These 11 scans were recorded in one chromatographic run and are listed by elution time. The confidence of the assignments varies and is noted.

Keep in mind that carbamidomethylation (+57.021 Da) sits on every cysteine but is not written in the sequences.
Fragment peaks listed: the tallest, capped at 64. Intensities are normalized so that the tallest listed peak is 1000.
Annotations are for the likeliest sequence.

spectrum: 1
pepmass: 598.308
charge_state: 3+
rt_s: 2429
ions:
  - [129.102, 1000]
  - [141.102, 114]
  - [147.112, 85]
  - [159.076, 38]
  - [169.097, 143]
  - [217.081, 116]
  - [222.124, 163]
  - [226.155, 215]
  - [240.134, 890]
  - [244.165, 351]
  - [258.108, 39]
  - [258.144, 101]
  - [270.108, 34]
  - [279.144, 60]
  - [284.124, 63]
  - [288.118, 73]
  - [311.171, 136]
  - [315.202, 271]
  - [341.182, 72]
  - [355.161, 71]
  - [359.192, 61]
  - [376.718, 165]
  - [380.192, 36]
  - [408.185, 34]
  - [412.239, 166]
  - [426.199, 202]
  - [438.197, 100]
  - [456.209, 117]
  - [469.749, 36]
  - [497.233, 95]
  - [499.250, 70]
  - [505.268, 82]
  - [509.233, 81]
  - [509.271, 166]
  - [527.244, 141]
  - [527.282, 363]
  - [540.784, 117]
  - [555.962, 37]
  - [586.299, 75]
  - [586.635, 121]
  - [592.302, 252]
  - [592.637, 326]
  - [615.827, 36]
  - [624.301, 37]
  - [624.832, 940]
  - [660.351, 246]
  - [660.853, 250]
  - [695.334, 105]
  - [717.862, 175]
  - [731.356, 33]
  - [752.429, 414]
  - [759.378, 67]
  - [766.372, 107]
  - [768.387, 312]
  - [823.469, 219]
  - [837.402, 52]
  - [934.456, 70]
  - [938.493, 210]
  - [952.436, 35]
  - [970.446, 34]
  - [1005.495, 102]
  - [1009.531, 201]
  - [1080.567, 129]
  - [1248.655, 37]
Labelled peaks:
  129.102 y1-H2O
  141.102 internal-AP-CO
  147.112 y1
  169.097 internal-AP
  217.081 internal-TD
  226.155 y2-H2O
  240.134 b2-H2O
  244.165 y2
  258.108 internal-AAD
  258.144 b2
  270.108 internal-TDA-H2O
  284.124 internal-DAP
  288.118 internal-TDA
  311.171 internal-APAA
  315.202 y3
  341.182 b3-H2O
  355.161 internal-DAPA
  359.192 b3
  376.718 y7++
  412.239 y8++
  426.199 internal-PAAAD
  456.209 b4-H2O
  469.749 y9++
  497.233 internal-PAAADA
  505.268 y10++
  509.271 y5-H2O
  527.244 b5-H2O
  527.282 y5
  540.784 y11++
  592.302 parent-H2O+++
  592.637 parent-NH3+++
  615.827 y13-H2O++
  624.301 b6-H2O
  624.832 y13++
  660.351 y14++
  660.853 y14++ isotope
  695.334 b7-H2O
  717.862 y15++
  752.429 y7
  759.378 y16-H2O++
  766.372 b8-H2O
  768.387 y16++
  823.469 y8
  837.402 b9-H2O
  938.493 y9
  952.436 b10-H2O
  970.446 b10
  1009.531 y10
  1080.567 y11
  1248.655 y13
Assignment: EKTDAPAAADAPKPDAPK
Chance of being right: 0.99
Other possibilities: none
Calculated monoisotopic mass: 1791.9003 Da
Backbone bonds with an ion: 13 of 17

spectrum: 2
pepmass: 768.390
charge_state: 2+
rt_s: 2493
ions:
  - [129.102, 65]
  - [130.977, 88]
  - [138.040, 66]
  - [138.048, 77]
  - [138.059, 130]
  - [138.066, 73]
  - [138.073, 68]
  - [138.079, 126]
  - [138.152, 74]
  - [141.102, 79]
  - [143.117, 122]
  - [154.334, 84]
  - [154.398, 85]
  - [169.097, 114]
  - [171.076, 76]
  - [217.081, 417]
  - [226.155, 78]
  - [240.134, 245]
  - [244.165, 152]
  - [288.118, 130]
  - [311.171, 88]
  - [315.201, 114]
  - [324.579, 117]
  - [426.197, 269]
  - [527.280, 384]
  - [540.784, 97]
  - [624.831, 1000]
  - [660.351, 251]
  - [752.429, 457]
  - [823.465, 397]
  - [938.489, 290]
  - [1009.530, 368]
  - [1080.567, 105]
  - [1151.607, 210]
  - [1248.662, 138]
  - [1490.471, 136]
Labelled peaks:
  129.102 y1-H2O
  141.102 internal-AP-CO
  169.097 internal-AP
  217.081 b2
  226.155 y2-H2O
  240.134 internal-APA
  244.165 y2
  288.118 b3
  311.171 internal-APAA
  315.201 y3
  426.197 internal-PAAAD
  527.280 y5
  540.784 y11++
  624.831 y13++
  660.351 y14++
  752.429 y7
  823.465 y8
  938.489 y9
  1009.530 y10
  1080.567 y11
  1151.607 y12
  1248.662 y13
Assignment: TDAPAAADAPKPDAPK
Chance of being right: 0.99
Other possibilities: none
Calculated monoisotopic mass: 1534.7627 Da
Backbone bonds with an ion: 11 of 15

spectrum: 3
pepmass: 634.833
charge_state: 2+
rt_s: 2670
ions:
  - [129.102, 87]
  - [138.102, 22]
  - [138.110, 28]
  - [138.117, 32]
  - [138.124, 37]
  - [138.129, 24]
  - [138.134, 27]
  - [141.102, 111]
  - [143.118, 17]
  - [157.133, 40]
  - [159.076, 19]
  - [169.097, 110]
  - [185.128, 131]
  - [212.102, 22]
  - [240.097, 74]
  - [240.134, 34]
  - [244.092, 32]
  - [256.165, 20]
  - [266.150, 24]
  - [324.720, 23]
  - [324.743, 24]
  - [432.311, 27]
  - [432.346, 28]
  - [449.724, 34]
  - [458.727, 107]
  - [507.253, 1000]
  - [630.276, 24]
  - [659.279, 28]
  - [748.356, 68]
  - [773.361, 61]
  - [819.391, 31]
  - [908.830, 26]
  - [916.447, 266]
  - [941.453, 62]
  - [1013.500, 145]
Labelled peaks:
  141.102 internal-AP-CO
  157.133 a2
  159.076 internal-SA
  169.097 internal-AP
  185.128 b2
  256.165 b3
  266.150 internal-APP
  449.724 y9-H2O++
  458.727 y9++
  507.253 y10++
  630.276 y6-NH3
  748.356 y7
  819.391 y8
  916.447 y9
  1013.500 y10
Assignment: AIAPPATESAQGR
Chance of being right: 0.90
Other possibilities: none
Calculated monoisotopic mass: 1267.6521 Da
Backbone bonds with an ion: 5 of 12

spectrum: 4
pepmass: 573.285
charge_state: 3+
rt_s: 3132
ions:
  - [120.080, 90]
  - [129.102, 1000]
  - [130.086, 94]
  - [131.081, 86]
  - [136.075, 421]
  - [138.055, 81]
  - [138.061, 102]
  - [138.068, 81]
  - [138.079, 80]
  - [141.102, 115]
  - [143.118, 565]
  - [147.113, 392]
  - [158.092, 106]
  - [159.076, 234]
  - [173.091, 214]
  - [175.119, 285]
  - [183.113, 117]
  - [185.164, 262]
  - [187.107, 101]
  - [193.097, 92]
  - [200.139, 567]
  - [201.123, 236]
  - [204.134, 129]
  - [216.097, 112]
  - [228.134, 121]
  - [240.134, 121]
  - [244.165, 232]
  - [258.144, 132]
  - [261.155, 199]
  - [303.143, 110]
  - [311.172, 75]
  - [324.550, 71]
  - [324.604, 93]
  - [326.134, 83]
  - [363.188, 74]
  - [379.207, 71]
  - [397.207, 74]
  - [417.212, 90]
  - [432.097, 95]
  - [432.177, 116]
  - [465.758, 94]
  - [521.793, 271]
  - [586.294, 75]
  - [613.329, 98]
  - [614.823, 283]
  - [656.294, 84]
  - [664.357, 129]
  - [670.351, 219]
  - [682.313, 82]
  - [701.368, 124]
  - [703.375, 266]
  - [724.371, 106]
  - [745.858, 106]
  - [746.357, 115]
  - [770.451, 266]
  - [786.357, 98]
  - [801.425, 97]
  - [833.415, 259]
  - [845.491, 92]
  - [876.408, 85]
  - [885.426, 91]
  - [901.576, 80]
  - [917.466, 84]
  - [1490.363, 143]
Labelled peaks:
  129.102 y1-H2O
  130.086 y1-NH3
  136.075 immonium Y
  147.113 y1
  173.091 y3-H2O++
  200.139 a2
  228.134 b2
  258.144 y2-H2O
  363.188 y3
  417.212 y7++
  613.329 y5
  670.351 y6
  745.858 y13++
  746.357 y13++ isotope
  786.357 b7
  833.415 y7
  885.426 b8
Assignment: NLKEGDEVYGHISEK
Chance of being right: 0.99
Other possibilities: none
Calculated monoisotopic mass: 1716.8319 Da
Backbone bonds with an ion: 7 of 14

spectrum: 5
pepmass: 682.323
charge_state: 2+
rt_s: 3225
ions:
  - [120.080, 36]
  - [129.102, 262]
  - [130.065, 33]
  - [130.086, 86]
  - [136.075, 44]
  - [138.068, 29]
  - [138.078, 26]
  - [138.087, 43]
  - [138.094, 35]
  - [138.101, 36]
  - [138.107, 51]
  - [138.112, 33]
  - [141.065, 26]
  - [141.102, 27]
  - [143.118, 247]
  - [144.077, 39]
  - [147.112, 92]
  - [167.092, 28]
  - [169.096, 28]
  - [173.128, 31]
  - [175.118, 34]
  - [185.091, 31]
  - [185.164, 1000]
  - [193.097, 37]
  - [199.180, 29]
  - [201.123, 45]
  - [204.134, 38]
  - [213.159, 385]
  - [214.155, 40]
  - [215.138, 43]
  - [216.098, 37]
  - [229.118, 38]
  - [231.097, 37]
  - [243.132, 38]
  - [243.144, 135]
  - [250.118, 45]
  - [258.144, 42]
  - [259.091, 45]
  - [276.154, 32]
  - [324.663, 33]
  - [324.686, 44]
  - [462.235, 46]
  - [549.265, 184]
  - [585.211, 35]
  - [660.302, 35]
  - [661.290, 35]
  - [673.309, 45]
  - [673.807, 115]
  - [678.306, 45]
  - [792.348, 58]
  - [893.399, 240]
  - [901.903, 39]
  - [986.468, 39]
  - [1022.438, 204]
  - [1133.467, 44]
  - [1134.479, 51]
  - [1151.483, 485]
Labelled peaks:
  129.102 y1-H2O
  130.086 y1-NH3
  147.112 y1
  185.164 a2
  213.159 b2
  215.138 internal-IE-CO
  216.098 internal-TN
  231.097 internal-ET
  243.132 internal-IE
  258.144 y2-H2O
  259.091 internal-EE
  276.154 y2
  462.235 y3
  549.265 y4
  660.302 y5-H2O
  673.309 parent-H2O++
  673.807 parent-NH3++
  678.306 y5
  792.348 y6
  893.399 y7
  1022.438 y8
  1133.467 y9-H2O
  1134.479 y9-H2O isotope
  1151.483 y9
Assignment: VIEETNESWEK
Chance of being right: 0.99
Other possibilities: none
Calculated monoisotopic mass: 1362.6303 Da
Backbone bonds with an ion: 9 of 10

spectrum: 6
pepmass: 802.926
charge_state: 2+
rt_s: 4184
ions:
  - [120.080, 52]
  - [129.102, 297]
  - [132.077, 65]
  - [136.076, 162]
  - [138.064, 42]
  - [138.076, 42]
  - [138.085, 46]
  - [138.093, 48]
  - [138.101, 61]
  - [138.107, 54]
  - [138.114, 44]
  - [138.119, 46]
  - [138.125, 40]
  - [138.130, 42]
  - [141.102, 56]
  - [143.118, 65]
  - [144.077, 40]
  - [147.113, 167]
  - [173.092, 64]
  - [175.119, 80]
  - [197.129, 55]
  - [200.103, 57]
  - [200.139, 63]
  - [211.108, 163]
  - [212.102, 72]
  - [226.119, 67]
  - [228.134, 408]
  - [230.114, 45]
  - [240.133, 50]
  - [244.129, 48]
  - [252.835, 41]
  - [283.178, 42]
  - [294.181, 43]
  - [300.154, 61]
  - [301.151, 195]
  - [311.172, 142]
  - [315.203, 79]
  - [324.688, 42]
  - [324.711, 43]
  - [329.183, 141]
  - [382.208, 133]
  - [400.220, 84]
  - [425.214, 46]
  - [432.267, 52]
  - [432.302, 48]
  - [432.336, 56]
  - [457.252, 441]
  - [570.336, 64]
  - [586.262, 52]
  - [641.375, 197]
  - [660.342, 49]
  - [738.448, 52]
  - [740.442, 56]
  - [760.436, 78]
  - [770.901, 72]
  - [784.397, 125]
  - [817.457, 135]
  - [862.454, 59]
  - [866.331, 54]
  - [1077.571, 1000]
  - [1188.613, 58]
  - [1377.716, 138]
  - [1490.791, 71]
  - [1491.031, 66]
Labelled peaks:
  120.080 immonium F
  129.102 y1-H2O
  136.076 immonium Y
  147.113 y1
  173.092 internal-TA
  200.103 internal-AQ
  200.139 a2
  211.108 b2-NH3
  212.102 internal-GPG
  226.119 internal-QP
  228.134 b2
  230.114 internal-QT
  294.181 y2
  301.151 internal-QTA
  311.172 b3-H2O
  329.183 b3
  382.208 b4-H2O
  400.220 b4
  760.436 y8
  817.457 y9
  1077.571 y11
  1188.613 y12-NH3
  1377.716 y14
Assignment: VQTAQPYGPGGGVVFK
Chance of being right: 0.99
Other possibilities: none
Calculated monoisotopic mass: 1603.8358 Da
Backbone bonds with an ion: 8 of 15

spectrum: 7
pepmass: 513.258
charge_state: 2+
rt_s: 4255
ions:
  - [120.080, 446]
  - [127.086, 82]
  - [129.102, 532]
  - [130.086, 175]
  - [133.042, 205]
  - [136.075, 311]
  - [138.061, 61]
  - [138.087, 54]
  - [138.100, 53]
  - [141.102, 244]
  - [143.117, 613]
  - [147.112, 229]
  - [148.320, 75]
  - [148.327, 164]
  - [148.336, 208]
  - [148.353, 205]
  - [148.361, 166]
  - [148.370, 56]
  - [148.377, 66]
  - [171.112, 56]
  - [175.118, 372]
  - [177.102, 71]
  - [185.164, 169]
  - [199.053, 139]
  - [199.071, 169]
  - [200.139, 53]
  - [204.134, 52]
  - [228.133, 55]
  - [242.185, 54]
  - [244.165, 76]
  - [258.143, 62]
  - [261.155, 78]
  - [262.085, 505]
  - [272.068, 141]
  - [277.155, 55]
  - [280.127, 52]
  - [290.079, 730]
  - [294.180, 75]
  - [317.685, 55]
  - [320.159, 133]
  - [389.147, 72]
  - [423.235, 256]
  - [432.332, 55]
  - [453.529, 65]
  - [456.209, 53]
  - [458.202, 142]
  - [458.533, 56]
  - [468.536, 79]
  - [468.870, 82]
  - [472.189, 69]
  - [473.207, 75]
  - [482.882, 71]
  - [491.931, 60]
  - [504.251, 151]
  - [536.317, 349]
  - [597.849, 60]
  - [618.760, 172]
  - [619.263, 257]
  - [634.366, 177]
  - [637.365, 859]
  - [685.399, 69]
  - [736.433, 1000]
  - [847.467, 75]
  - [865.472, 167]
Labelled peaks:
  120.080 immonium F
  133.042 a1
  175.118 y1
  262.085 a2
  272.068 b2-H2O
  290.079 b2
  389.147 b3
  423.235 y3
  472.189 b4-H2O
  504.251 parent-H2O++
  536.317 y4
  637.365 y5
  736.433 y6
  847.467 y7-H2O
  865.472 y7
Assignment: CEVTLFTR
Chance of being right: 0.99
Other possibilities: none
Calculated monoisotopic mass: 1024.5012 Da
Backbone bonds with an ion: 6 of 7

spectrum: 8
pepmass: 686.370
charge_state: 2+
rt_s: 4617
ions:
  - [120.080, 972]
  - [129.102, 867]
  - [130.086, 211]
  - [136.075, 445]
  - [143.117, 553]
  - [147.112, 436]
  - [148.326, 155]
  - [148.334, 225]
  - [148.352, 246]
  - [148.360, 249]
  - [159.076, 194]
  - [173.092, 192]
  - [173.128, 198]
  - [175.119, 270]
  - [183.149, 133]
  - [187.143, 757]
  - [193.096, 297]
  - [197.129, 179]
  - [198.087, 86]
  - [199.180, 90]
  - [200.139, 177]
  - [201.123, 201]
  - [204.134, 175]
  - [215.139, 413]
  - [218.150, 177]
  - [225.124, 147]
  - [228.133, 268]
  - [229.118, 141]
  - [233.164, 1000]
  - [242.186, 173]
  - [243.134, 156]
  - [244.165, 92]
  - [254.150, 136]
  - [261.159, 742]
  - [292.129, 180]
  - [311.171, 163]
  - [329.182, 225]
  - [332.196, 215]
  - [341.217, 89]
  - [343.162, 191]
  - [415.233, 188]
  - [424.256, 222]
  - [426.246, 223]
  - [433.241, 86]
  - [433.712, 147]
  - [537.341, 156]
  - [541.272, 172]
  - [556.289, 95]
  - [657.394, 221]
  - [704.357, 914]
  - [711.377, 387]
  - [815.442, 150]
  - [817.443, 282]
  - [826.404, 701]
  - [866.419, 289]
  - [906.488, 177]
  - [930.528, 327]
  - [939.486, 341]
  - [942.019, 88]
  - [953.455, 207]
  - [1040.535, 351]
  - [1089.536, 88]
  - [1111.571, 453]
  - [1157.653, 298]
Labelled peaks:
  120.080 immonium F
  129.102 y1-H2O
  130.086 y1-NH3
  147.112 y1
  200.139 y2-H2O
  201.123 y2-NH3
  218.150 y2
  233.164 a2
  261.159 b2
  332.196 b3
  415.233 b4-H2O
  426.246 y4
  433.241 b4
  541.272 y5
  556.289 y11++
  711.377 y7
  826.404 y8
  939.486 y9
  1040.535 y10
  1111.571 y11
Assignment: LFATLDGLDHAAK
Chance of being right: 0.99
Other possibilities: none
Calculated monoisotopic mass: 1370.7194 Da
Backbone bonds with an ion: 9 of 12

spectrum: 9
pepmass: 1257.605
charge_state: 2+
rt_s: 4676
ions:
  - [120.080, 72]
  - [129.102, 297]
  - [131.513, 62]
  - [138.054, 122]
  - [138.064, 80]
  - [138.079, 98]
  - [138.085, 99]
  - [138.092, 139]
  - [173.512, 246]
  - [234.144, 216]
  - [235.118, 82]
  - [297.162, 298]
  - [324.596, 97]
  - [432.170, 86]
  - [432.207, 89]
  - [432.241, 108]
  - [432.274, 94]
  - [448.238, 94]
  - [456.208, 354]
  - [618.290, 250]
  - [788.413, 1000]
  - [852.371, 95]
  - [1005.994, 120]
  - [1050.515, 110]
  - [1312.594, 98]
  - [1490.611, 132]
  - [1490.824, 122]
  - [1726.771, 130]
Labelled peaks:
  120.080 immonium F
  129.102 y1-H2O
  234.144 y2
  235.118 internal-PH
  448.238 y4
  456.208 internal-PSGVD
  788.413 y8
  852.371 b8
  1005.994 y19++
  1050.515 b10
  1312.594 b12
  1726.771 b16
Assignment: NNAGFPHNVVFDEDAVPSGVDVSK
Chance of being right: 0.90
Other possibilities: none
Calculated monoisotopic mass: 2513.1823 Da
Backbone bonds with an ion: 7 of 23
Species: Triticum aestivum

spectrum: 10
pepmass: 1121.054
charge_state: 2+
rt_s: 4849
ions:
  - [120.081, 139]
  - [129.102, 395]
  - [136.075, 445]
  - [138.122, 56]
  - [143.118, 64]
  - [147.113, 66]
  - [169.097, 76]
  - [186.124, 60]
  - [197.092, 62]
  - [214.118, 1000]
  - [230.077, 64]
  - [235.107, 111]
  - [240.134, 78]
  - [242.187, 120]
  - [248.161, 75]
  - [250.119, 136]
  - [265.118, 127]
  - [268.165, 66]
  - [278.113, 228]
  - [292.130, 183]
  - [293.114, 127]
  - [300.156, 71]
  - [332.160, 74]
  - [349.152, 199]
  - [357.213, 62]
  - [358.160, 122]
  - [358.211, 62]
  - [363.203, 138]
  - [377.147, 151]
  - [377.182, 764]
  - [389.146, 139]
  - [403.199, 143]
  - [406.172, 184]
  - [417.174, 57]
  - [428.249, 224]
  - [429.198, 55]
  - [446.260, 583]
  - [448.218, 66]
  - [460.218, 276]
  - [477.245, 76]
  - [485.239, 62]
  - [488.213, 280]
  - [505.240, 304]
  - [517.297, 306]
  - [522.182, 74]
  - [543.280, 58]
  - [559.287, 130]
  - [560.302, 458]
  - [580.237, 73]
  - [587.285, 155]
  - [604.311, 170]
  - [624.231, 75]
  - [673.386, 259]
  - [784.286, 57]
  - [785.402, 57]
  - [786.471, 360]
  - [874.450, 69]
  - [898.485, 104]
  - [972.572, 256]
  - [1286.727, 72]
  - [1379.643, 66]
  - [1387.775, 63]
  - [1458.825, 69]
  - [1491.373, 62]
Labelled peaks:
  136.075 immonium Y
  186.124 a2
  197.092 b2-NH3
  214.118 b2
  292.130 internal-YAG
  300.156 internal-ALD
  349.152 internal-NYA
  357.213 internal-KEV
  358.160 internal-LDE
  377.182 b3
  406.172 internal-NYAG
  417.174 internal-STNN
  428.249 internal-KEVA
  429.198 internal-ALDE
  448.218 b4
  477.245 a5
  488.213 b5-NH3
  505.240 b5
  517.297 y5
  587.285 b6-NH3
  604.311 b6
  874.450 y8
Assignment: VNYAGVSTNNYALDEIKEVAA
Chance of being right: 0.90
Other possibilities: none
Calculated monoisotopic mass: 2240.0961 Da
Backbone bonds with an ion: 7 of 20
Probably co-isolated: YEDNFDATSNLSVIINPTTK/2 at m/z 1121.55, with y1 147.113, y2 248.161, b2 293.114, y4 446.260, b4 522.182, y5 560.302, y6 673.386, y7 786.471, y9 972.572, y12 1286.727, y13 1387.775

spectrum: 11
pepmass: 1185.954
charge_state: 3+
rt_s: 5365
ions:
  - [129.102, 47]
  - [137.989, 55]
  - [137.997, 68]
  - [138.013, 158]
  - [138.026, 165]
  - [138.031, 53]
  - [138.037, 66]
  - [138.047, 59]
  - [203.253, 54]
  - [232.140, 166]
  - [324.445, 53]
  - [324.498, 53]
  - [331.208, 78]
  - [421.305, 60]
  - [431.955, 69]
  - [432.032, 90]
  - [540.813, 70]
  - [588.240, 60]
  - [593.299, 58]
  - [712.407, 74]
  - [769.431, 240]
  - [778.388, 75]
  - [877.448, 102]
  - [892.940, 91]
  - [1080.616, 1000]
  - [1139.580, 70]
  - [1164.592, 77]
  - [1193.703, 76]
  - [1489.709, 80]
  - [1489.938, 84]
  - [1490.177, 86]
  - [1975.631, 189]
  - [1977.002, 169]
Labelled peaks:
  232.140 y2
  331.208 y3
  540.813 y11++
  712.407 y7
  769.431 y8
  778.388 b8
  877.448 b9
  1080.616 y11
  1193.703 y12
Assignment: HAGDLGNIVANAEGVAETTIVDSQIPLTGPNAVVGR
Chance of being right: 0.60
Other possibilities: none

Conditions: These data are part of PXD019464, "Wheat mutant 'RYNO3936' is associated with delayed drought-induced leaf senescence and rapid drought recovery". Species: Triticum aestivum. Sample conditions: material: leaf. Proteolysis: trypsin. Tandem mass spectra were obtained on Orbitrap Fusion.